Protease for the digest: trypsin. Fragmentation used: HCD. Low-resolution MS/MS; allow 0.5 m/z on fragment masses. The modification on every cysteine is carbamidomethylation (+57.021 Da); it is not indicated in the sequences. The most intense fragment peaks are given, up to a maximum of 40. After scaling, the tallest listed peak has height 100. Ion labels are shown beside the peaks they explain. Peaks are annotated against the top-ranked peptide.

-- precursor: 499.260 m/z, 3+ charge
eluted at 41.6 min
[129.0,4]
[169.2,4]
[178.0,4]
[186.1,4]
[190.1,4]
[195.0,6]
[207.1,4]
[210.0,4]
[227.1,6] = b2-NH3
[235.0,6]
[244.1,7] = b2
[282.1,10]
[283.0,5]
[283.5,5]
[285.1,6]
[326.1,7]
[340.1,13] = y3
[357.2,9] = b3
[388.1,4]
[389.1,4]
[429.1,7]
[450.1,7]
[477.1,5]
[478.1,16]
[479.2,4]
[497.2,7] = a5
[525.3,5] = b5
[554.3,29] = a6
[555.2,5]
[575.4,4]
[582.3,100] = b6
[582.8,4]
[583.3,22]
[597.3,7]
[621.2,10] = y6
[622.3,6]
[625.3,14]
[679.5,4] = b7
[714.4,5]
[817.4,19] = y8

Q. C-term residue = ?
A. S, that is, serine.

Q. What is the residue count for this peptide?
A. 15 residues in total.

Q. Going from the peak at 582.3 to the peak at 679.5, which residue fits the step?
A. Observed 97.2, residue mass 97.1, matched to proline (P).

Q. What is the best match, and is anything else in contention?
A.
1. SRLPAGPPVSGHFSS | high, 99%

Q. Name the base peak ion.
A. For m/z 582.3, the assignment is b6: the first 6 residues (SRLPAG), charge 1+.